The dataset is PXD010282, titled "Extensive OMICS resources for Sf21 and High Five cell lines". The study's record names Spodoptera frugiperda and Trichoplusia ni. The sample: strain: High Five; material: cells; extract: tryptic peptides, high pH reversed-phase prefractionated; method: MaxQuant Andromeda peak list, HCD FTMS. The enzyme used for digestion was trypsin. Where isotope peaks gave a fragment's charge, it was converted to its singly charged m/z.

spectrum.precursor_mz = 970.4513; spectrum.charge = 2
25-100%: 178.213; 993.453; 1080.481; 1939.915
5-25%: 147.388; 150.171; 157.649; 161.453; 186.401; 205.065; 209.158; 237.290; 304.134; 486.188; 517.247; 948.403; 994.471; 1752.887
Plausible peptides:
#1 M[Oxidation]GVNVETISPGDESTYPK (strong, 90%)
Monoisotopic mass: 1938.8881 Da; Mass error: -0.0 ppm; Share of listed intensity explained: 39%; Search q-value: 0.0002; Measured neutral mass: 1938.888 Da; Order taken from the database: M1-G2, N4-V5, E6-I8, P10-K18
Annotated peaks:
- b2+, 205.065
- b3+, 304.134
- int PGDES, 486.188
- b5+, 517.247
- y9+, 993.453
- y10+, 1080.481